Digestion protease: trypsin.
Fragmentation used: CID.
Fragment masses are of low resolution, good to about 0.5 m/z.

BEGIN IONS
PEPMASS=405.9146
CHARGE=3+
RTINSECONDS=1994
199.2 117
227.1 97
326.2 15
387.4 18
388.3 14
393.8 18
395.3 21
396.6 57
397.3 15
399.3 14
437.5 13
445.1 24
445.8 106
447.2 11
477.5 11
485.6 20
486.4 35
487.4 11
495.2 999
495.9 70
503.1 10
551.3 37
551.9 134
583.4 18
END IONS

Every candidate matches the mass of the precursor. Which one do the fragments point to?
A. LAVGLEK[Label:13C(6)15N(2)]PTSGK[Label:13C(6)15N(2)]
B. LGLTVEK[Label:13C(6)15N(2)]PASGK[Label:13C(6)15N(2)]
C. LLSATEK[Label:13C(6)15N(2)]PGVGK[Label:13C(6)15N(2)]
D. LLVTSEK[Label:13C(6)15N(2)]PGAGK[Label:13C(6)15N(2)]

LLVTSEK[Label:13C(6)15N(2)]PGAGK[Label:13C(6)15N(2)] (D). The b and y ion matches total 3 for A, 2 for B, 5 for C and 8 for D.

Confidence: high, 99%
Explained peaks:
199.2 → a2
227.1 → b2
395.3 → y8²⁺
445.8 → y9²⁺
495.2 → y10²⁺
551.9 → y11²⁺